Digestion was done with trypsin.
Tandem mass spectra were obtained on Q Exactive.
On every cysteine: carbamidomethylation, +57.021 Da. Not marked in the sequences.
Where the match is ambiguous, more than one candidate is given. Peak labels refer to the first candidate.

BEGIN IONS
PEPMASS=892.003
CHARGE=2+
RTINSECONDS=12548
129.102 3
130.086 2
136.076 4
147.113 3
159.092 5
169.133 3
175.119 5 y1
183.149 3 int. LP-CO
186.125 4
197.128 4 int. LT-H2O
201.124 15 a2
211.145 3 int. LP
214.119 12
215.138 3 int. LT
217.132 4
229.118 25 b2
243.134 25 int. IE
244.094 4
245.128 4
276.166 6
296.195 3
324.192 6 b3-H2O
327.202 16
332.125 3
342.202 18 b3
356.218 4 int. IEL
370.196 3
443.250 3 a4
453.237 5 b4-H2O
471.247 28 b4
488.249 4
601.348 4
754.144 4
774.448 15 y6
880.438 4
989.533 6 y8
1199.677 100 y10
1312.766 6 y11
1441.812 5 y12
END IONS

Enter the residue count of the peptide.
Residues: 15.

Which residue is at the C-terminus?
That is arginine (R).

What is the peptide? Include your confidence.
  EVIELPLTNPELFIR (confidence 0.99)

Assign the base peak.
The peak at m/z 1199.677 comes from y10, that is, the last 10 residues (PLTNPELFIR), charge 1+.

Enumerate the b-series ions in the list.
b2, b3 and b4.